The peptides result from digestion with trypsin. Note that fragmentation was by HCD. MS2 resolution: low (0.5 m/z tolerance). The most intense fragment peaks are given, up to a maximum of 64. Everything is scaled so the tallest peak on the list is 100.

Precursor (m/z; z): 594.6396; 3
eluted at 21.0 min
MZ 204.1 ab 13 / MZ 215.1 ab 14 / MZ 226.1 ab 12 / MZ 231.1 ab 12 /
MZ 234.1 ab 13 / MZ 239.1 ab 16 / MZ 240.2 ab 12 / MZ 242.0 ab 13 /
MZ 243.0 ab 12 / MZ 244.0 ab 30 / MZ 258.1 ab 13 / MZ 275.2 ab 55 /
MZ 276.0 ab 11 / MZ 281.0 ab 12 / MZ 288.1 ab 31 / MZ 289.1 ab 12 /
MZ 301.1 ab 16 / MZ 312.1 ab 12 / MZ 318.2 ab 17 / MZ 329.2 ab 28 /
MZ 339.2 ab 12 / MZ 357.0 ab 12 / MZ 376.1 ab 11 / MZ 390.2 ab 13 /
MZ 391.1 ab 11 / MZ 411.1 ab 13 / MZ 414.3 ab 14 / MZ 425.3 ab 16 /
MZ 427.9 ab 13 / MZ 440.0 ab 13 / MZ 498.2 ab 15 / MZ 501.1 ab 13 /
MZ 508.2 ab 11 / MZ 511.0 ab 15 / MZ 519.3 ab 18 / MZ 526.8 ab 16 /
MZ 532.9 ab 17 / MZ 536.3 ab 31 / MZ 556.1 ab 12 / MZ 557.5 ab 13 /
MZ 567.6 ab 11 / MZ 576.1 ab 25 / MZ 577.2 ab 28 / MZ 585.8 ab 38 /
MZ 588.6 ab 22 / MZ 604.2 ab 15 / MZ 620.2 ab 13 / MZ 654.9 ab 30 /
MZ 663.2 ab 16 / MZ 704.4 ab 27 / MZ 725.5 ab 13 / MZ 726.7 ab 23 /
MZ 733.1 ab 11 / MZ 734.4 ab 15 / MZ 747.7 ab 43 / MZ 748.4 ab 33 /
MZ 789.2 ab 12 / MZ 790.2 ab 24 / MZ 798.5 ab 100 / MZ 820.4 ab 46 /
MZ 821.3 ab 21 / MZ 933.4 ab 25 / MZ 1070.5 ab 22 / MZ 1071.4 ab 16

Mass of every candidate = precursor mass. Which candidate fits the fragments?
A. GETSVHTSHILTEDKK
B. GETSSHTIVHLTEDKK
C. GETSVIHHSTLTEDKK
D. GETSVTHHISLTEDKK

D, which is GETSVTHHISLTEDKK.

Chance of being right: 99%
Peaks accounted for:
ion	m/z
y2-NH3	258.1
y2	275.2
b3	288.1
y3	390.2
b8(2+)	425.3
y4	519.3
y9(2+)	536.3
y5	620.2
y11(2+)	654.9
y12(2+)	704.4
y13(2+)	747.7
y14(2+)	798.5
y7	820.4
y7 isotope	821.3
y8	933.4
y9	1070.5
y9 isotope	1071.4